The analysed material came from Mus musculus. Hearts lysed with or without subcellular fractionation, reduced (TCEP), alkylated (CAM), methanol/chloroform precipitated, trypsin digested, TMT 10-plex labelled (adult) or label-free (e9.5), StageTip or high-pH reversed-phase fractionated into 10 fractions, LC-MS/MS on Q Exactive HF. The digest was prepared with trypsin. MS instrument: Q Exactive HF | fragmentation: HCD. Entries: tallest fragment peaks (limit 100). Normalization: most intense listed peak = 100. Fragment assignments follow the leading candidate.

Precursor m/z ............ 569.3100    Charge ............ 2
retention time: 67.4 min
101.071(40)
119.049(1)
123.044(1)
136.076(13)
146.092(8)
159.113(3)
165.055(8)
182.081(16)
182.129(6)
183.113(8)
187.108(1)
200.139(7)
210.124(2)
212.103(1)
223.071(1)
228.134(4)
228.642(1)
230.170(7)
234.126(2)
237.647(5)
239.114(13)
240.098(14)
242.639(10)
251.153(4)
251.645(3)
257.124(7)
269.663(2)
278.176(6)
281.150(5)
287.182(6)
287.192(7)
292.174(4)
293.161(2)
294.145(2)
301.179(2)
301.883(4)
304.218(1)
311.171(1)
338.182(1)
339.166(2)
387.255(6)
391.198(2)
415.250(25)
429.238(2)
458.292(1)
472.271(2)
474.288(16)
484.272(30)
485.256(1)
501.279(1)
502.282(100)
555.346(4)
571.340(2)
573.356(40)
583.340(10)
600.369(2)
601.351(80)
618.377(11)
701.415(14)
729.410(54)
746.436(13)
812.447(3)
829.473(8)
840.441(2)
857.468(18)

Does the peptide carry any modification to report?
Yes, this peptide carries a TMT 6/10/11-plex tag on the N-terminus.

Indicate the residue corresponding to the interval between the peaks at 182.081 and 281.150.
The match is valine (V): gap 99.069, residue mass 99.068.

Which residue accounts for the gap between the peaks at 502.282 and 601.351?
The step is 99.069; valine (V) has residue mass 99.068 and matches it.

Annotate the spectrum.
{"101.07": "imm. Q", "136.08": "imm. Y", "159.11": "internal SV-CO", "182.08": "y1", "187.11": "internal SV", "200.14": "internal VQ-CO", "228.13": "internal VQ", "230.17": "cleaved tag", "257.12": "internal QQ", "281.15": "y2", "287.19": "b1", "387.26": "a2", "391.20": "y3-H2O", "415.25": "b2", "474.29": "a3", "484.27": "b3-H2O", "485.26": "b3-NH3", "502.28": "b3", "573.36": "a4", "583.34": "b4-H2O", "601.35": "b4", "701.42": "a5", "729.41": "b5", "829.47": "a6", "840.44": "b6-NH3", "857.47": "b6"}

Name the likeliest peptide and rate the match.
(tmt)-GQSVQQVY - 99%

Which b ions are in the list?
b1, b2, b3, b4, b5 and b6.

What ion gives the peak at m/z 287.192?
Ion: b1. m/z: 287.192. Corresponds to the first residue (G), charge 1+.

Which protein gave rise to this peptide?
Myosin-6 (Myh6, Q02566), residues 415 to 422.

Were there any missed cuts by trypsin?
It has none.